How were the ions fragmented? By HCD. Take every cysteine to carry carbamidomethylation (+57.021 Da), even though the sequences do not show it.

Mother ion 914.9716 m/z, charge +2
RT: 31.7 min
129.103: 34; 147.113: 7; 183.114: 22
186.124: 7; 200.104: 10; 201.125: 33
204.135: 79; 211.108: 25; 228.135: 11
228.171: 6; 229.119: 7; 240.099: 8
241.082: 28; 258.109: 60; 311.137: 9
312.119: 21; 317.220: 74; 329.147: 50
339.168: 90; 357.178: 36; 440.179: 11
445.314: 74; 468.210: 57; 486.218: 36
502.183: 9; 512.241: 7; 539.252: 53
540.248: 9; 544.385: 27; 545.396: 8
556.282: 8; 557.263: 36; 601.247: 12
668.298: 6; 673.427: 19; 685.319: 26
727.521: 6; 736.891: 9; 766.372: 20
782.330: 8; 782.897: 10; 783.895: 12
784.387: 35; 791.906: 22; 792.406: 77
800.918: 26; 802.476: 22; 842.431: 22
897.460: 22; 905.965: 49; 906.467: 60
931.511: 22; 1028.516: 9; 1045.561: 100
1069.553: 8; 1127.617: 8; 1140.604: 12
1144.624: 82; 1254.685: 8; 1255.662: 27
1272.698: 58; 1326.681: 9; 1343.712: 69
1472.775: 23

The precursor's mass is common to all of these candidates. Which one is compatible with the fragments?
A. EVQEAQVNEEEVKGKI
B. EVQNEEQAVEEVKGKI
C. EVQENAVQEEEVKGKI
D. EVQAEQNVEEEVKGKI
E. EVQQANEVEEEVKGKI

Which one? A, EVQEAQVNEEEVKGKI. b and y ions that find a matching peak: 19 for A, 10 for B, 13 for C, 15 for D and 12 for E.

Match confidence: confident, 99%
Annotated peaks:
186.124: int. KG
200.104: int. AQ
201.125: a_2
211.108: b_2-H2O
228.135: int. VQ
228.171: int. VK
229.119: b_2
240.099: int. QE-H2O
258.109: int. QE
311.137: int. QEA-H2O
317.220: y_3
329.147: int. QEA
339.168: b_3-H2O
357.178: b_3
445.314: y_4
468.210: b_4-H2O
486.218: b_4
502.183: int. NEEE
539.252: b_5-H2O
544.385: y_5
557.263: b_5
668.298: b_6-NH3
673.427: y_6
685.319: b_6
736.891: y_13++
766.372: b_7-H2O
784.387: b_7
791.906: y_14-H2O++
792.406: y_14-NH3++
800.918: y_14++
802.476: y_7
905.965: precursor-H2O++
906.467: precursor-NH3++
931.511: y_8
1028.516: y_9-NH3
1045.561: y_9
1144.624: y_10
1254.685: y_11-H2O
1255.662: y_11-NH3
1272.698: y_11
1326.681: y_12-NH3
1343.712: y_12
1472.775: y_13